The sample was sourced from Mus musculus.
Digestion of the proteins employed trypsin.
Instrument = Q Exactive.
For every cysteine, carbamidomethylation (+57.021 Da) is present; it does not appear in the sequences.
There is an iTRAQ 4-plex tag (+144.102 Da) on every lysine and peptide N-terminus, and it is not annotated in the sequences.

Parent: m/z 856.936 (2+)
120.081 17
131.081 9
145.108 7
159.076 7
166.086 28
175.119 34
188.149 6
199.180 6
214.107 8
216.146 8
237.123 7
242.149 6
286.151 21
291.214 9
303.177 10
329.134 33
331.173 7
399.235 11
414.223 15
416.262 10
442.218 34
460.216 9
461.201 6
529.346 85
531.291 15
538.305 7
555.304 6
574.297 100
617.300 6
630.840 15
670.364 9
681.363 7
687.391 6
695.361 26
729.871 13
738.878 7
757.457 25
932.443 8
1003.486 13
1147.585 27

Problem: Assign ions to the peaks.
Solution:
y1 166.086
y2 237.123
b1 216.146
b2 303.177
b3 416.262
b4 531.291
b5 687.391
b9 1147.585
b9++ 574.297
b10++ 630.840
b11++ 695.361
b12++ 738.878
b5-NH3 670.364
b12-H2O++ 729.871
a1 188.149
SA-CO internal 131.081
SA internal 159.076
PFTD internal 461.201
immonium F 120.081
tag ion 145.108

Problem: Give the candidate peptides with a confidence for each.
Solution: ASLDRPFTDLESAF
Estimated probability: 0.99

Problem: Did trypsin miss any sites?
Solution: None present.

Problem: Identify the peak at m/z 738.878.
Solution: The peak at m/z 738.878 is assigned to b12++, which represents the first 12 residues (ASLDRPFTDLES), charge 2+.

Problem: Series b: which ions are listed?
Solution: b1, b2, b3, b4, b5, b9, b10, b11 and b12.